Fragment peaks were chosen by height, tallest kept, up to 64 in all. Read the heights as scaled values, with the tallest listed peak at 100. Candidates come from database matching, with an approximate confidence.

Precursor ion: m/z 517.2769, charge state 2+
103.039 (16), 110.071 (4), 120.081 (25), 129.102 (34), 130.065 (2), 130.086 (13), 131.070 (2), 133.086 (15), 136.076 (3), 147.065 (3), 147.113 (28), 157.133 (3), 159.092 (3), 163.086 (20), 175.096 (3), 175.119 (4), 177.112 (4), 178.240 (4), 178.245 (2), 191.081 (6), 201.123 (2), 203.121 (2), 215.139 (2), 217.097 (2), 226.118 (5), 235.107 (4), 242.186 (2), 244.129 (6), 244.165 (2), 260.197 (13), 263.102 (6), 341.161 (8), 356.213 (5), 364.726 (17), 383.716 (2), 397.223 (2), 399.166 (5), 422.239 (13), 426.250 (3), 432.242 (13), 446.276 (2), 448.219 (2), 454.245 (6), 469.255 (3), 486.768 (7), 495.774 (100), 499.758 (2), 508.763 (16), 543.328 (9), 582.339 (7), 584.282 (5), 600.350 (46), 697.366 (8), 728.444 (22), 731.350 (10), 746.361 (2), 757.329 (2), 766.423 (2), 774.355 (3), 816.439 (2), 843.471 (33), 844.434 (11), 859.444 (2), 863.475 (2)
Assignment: (carb)-FDKGPWLK (confidence 0.90)
Modified residues: carbamylation on the N-terminus
Formula: C50H72N12O12
Cleavages seen: 7 of 7
Protein: NADH dehydrogenase [ubiquinone] 1 alpha subcomplex subunit 10, mitochondrial (NDUFA10, O95299)
Protein positions: 278-285
Protein's organism: Homo sapiens
Observed mass: 1032.539 Da
Stretches of unproven order: none
Fragment ions:
  600.35 y5
  129.10 y1-H2O
  843.47 y7
  147.11 y1
  120.08 immonium F
  728.44 y6
  163.09 a1
  364.73 y6^2
  508.76 precursor-NH3^2
  422.24 y7^2
  130.09 y1-NH3
  260.20 y2
  543.33 y4
  341.16 GPW internal
  191.08 b1
  454.25 GPWL internal
  244.13 DK internal
  356.21 y6-NH3^2
  159.09 immonium W
  774.36 b6
  469.26 KGPW internal
  446.28 y3
  242.19 y2-H2O
  746.36 a6
  757.33 b6-NH3
  397.22 PWL internal

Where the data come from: The sample was prepared from Homo sapiens. Sample conditions: material: post mortem brain cortex. Proteins were cut into peptides with trypsin. Instrument = Orbitrap Fusion Lumos; fragmentation = HCD.